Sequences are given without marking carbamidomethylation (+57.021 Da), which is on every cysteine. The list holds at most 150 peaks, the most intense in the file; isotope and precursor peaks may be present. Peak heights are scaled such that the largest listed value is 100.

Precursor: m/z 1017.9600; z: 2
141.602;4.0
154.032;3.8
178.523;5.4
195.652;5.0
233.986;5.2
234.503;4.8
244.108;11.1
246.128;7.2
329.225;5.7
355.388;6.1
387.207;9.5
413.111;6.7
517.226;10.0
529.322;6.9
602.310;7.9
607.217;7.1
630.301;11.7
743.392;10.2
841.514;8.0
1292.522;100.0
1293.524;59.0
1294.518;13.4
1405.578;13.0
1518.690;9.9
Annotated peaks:
1292.522  y11
1518.690  y13
244.108  b2
517.226  b4
630.301  b5
743.392  b6
602.310  a5
387.207  internal-ICL
1293.524  y11 iso1
1294.518  y11 iso2
Possible sequences:
1. WGICLLPESGCEGNWEK [very likely, 90%]
Formula: C89H131N23O28S2 | Monoisotopic mass: 2033.8975 Da | Error: +3.9 ppm | Bond coverage: 4 of 16 | From protein: Lymphocyte antigen 75 (Ly75, Q60767) | Position in protein: 206-222 | Order not fixed by the main ion series: W1-G2, I3-C4, P7-K17

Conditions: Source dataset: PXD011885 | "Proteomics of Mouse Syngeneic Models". Biological source: Mus musculus. Conditions of this sample: strain: LLCsr; tumor type: lung cancer; extract: membrane-enriched fraction. The enzyme used for digestion was trypsin. Run on Q Exactive, fragmented with HCD.